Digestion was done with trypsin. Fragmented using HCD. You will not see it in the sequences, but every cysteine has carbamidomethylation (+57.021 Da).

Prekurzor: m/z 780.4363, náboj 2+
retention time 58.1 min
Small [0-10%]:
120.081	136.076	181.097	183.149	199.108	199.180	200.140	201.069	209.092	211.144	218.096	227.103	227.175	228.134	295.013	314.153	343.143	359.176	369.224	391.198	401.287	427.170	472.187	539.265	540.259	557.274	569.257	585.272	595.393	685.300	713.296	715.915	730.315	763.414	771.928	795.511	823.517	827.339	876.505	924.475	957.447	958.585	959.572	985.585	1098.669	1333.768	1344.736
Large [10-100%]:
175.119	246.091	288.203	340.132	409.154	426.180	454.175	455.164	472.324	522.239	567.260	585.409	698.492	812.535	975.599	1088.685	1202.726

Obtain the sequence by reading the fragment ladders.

Neutral mass 1558.858 Da (precursor m/z 780.4363, 2+).

y series read C-terminus first; origin at water plus a proton (19.018):
y1 175.119: +156.101 = R
y2 288.203: +113.084 = L/I
y3 401.287: +113.084 = L/I
y4 472.324: +71.037 = A
y5 585.409: +113.085 = L/I
y6 698.492: +113.083 = L/I
y7 812.535: +114.043 = N
y8 975.599: +163.064 = Y
y9 1088.685: +113.086 = L/I
y10 1202.726: +114.041 = N
y11 1333.768: +131.042 = M
MH+ minus the last y ion: 226.10 = possibly E + P (order not shown)

With a proton (1.007) as the starting point, the b ladder from the N-terminus reads:
b2 227.103: +226.096 = possibly E + P (order not shown)
b4 472.187: +245.084 = possibly M + N (order not shown)
b5 585.272: +113.085 = L/I

What the steps support is (226.096 Da)MNLYNLLALLR; they leave the rest open. Each L may be isoleucine.

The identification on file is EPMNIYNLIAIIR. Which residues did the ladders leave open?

226.096 Da is EP, whose residues add up to 226.095.
Its calculated mass is 1558.854 Da, and the precursor gives 1558.858.

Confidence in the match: 0.99
Explained peaks: y8 = 975.599 | y7 = 812.535 | b5-H2O = 567.260 | b4-H2O = 454.175 | y4 = 472.324 | y5 = 585.409 | b3-H2O = 340.132 | y9 = 1088.685 | y6 = 698.492 | internal-MN = 246.091 | y10 = 1202.726 | internal-MNIY = 522.239 | y1 = 175.119 | y2 = 288.203 | b4-NH3 = 455.164 | y3 = 401.287 | y11 = 1333.768 | b8-H2O = 957.447 | internal-MN-CO = 218.096 | b2-H2O = 209.092 | a2 = 199.108 | internal-NI-CO = 200.140 | internal-PMN = 343.143 | b4 = 472.187 | internal-LI-CO = 199.180 | a5 = 557.274 | b2 = 227.103 | b5 = 585.272 | y12(2+) = 715.915 | internal-LI = 227.175 | internal-NIY = 391.198 | internal-MNI = 359.176 | internal-NI = 228.134 | precursor-NH3(2+) = 771.928 | imm Y = 136.076 | y7-NH3 = 795.511